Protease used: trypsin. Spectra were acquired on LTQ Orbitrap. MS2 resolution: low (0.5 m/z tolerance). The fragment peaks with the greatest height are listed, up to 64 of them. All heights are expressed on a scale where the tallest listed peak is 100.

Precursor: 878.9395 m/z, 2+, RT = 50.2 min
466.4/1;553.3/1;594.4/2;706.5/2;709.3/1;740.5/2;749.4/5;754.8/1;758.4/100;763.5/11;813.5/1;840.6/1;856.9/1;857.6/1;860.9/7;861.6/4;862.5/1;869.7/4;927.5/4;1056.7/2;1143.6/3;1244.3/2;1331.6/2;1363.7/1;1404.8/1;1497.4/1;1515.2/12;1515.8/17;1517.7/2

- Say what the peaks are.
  {"466.4": "y4", "594.4": "y5", "709.3": "y6", "927.5": "y8", "1056.7": "y9", "1143.6": "y10", "1331.6": "y12", "1515.8": "y14", "758.4": "y14^2", "1517.7": "b14", "749.4": "y14-H2O^2"}

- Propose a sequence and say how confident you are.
  LQPSSTSESMDQLLSK(+6.02) [0.99]

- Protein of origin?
  Ataxin-2 (Atxn2, O70305), residues 775 to 790.